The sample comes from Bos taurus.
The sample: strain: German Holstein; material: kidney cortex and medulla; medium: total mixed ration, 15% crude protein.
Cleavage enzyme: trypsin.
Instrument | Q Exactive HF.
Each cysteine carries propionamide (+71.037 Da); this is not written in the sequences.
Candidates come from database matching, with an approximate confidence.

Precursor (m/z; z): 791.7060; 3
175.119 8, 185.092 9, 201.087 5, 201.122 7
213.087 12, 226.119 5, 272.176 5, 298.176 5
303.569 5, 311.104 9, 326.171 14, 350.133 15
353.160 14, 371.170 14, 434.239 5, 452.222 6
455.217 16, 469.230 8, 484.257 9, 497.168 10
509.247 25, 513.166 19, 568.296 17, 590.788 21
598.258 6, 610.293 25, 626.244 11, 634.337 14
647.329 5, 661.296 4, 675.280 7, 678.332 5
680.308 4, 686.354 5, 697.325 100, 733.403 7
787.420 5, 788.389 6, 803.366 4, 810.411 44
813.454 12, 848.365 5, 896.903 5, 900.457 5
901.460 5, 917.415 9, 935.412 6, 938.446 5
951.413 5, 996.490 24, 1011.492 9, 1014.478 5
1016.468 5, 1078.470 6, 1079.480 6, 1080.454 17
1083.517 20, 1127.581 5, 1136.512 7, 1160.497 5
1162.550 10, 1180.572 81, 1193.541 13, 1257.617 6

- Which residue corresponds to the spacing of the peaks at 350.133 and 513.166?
  They sit 163.033 apart, and that matches methionine (M) with dioxidation (residue mass 163.030).

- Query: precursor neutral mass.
  In daltons, 2372.096, from (m/z − 1.00728) × 3.

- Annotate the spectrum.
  {"175.12": "y1 +R", "452.22": "y3 +NY", "509.25": "y4 +G", "610.29": "y5 +T", "697.33": "y6 +S", "810.41": "y7 +L", "996.49": "y8 +W", "1083.52": "y9 +S", "1180.57": "y10 +P", "590.79": "y10++", "647.33": "y11++ +L", "350.13": "b3 +SDF", "513.17": "b4 +M(+31.99)", "626.24": "b5 +L", "951.41": "b8 +PDL", "1080.45": "b9 +E", "1193.54": "b10 +L", "680.31": "y6-NH3", "1162.55": "y10-H2O", "185.09": "internal PS", "201.12": "internal LS", "213.09": "internal PD", "298.18": "internal LPS", "311.10": "internal FM(+31.99)", "326.17": "internal LPD", "353.16": "internal PSW-H2O", "371.17": "internal PSW", "484.26": "internal LPSW", "568.30": "internal PDLEL"}

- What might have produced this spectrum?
  SDFM(+31.99)LPDLELPSWLSTGNYR [very likely, 90%]

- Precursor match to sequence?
  The deviation from the calculated m/z of 791.7071 is -1.4 ppm.

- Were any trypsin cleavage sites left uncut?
  No missed sites.